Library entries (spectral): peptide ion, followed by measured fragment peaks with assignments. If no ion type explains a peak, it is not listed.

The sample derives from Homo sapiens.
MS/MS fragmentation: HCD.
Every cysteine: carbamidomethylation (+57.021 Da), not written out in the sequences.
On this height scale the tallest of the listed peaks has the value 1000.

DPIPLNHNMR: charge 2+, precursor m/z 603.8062
881.440  1000 "y(7)"
441.224  526 "y(7)++"
213.087  198 "b(2)"
671.301  114 "y(5)"
326.169  102 "b(3)"
183.149  91 "int PI-CO"
185.092  78 "a(2)"
784.388  62 "y(6)"
557.259  51 "y(4)"
864.423  49 "y(7)-NH3"
432.713  47 "y(7)-NH3++"
497.766  43 "y(8)++"
994.527  42 "y(8)"
211.144  37 "int PI"
308.162  21 "b(3)-H2O"
298.176  19 "a(3)"
546.293  16 "y(9)++"
420.204  13 "y(3)"
175.119  12 "y(1)"
Confidence: 99%

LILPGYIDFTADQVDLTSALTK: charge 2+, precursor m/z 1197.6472
1028.018  1000 "y(19)++"
227.175  573 "b(2)"
318.144  474 "int PGY"
1624.804  468 "y(15)"
546.255  439 "int PGYID"
1362.710  410 "y(13)"
1261.662  347 "y(12)"
431.229  344 "int LPGY"
1084.559  326 "y(20)++"
199.180  325 "a(2)"
1509.776  293 "y(14)"
1190.625  262 "y(11)"
848.473  233 "y(8)"
1737.889  230 "y(16)"
1075.594  222 "y(10)"
620.359  188 "y(6)"
519.313  182 "y(5)"
657.395  182 "b(6)"
733.445  160 "y(7)"
947.540  153 "y(9)"
248.160  143 "y(2)"
1019.510  141 "y(19)-NH3++"
693.320  114 "int PGYIDF"
361.243  110 "y(3)"
1019.016  98 "y(19)-H2O++"
155.081  96 "int PG"
1606.804  91 "y(15)-H2O"
340.260  79 "b(3)"
147.113  67 "y(1)"
Confidence: 99%

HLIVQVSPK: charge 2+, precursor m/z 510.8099
251.148  1000 "b(2)"
110.071  896 "immonium H"
223.154  850 "a(2)"
770.471  565 "y(7)"
244.164  516 "y(2)"
346.222  438 "b(3)-H2O"
129.101  410 "y(1)-H2O"
331.196  330 "y(3)"
147.112  270 "y(1)"
883.554  269 "y(8)"
657.389  232 "y(6)"
226.153  199 "y(2)-H2O"
364.233  175 "b(3)"
463.298  175 "b(4)"
591.359  174 "b(5)"
130.085  149 "y(1)-NH3"
341.217  135 "int IVQ"
430.261  134 "y(4)"
228.133  127 "int VQ"
185.091  85 "int SP"
315.166  82 "int QVS"
Confidence: 99%

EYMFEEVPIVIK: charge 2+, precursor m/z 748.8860
265.118  1000 "a(2)"
569.403  971 "y(5)"
293.113  835 "b(2)"
120.081  708 "immonium F"
1073.626  651 "y(9)"
926.555  598 "y(8)"
104.053  525 "immonium M"
136.076  405 "immonium Y"
310.213  345 "int VPI"
406.146  343 "b(3)-H2O"
129.103  298 "y(1)-H2O"
668.472  279 "y(6)"
147.113  251 "y(1)"
277.118  235 "int FE"
1204.665  219 "y(10)"
211.144  174 "int PI"
260.197  167 "y(2)"
359.266  158 "y(3)"
275.103  145 "b(2)-H2O"
130.087  134 "y(1)-NH3"
424.154  125 "b(3)"
423.298  115 "int PIVI"
Confidence: 99%

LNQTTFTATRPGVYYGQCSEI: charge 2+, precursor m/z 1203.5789
1134.595  1000 "b(10)"
228.135  547 "b(2)"
243.110  524 "int NQ"
356.194  490 "b(3)"
101.071  378 "immonium Q"
359.104  356 "int CSE-H2O"
1428.666  342 "y(12)"
377.114  323 "int CSE"
508.207  315 "y(4)"
1359.743  310 "a(13)"
1272.559  303 "y(11)"
1701.804  269 "y(15)"
1600.755  259 "y(14)"
243.135  244 "y(2)-H2O"
248.071  241 "int CS"
1530.723  219 "y(13) 13C"
217.083  218 "int SE"
1106.602  215 "a(10)"
133.044  204 "immonium C(cam)"
1848.864  204 "y(16)"
346.120  201 "int GQC"
457.243  199 "b(4)"
1529.708  194 "y(13)"
339.168  187 "b(3)-NH3"
230.114  187 "int QT"
1387.736  185 "b(13)"
186.088  177 "int GQ"
1522.808  152 "a(14)"
1550.801  151 "b(14)"
212.104  149 "int QT-H2O"
349.152  149 "int YGQ"
136.076  146 "immonium Y"
200.140  144 "a(2)"
417.214  139 "int PGVY"
1949.904  139 "y(17)"
Confidence: 99%